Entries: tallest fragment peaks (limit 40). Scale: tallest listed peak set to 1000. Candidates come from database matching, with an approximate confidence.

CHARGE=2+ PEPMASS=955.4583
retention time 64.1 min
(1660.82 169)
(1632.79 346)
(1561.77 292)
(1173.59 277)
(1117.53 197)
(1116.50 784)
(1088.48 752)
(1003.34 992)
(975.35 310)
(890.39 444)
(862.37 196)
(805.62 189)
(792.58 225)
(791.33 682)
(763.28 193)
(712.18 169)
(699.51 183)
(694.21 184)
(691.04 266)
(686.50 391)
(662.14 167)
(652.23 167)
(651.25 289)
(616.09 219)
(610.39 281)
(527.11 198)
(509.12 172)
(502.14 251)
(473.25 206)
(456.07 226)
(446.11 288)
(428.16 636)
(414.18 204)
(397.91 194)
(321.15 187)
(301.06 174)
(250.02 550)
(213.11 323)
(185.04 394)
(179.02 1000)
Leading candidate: RVGDFSEVLIGGGSGSAAAC(+57.02), 99%
PTMs: carbamidomethylation on C20
Theoretical neutral mass: 1908.9000 Da
Share of listed intensity explained: 53%
Backbone bonds with an ion: 9 of 19
Precursor neutral mass: 1908.902 Da
Stretches of unproven order: R1-D4, F5-E7, G12-A17
Identified fragments: y1 at 179.02, y2 at 250.02, y3 at 321.15, b4 at 428.16, b6 or y8-H2O at 662.14, a7 at 763.28, b7 at 791.33, a8 at 862.37, b8 at 890.39, b9 at 1003.34, b10 at 1116.50, b10 iso1 at 1117.53, b11 at 1173.59, a17 at 1561.77, a18 at 1632.79, b18 at 1660.82

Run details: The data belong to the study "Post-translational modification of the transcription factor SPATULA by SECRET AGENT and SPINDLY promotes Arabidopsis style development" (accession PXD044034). The sample was sourced from Arabidopsis thaliana. Sample details: material: inflorescence. enzyme=trypsin. Acquisition details: instrument Orbitrap Fusion, fragmentation HCD. Low-resolution MS/MS; allow 0.5 m/z on fragment masses.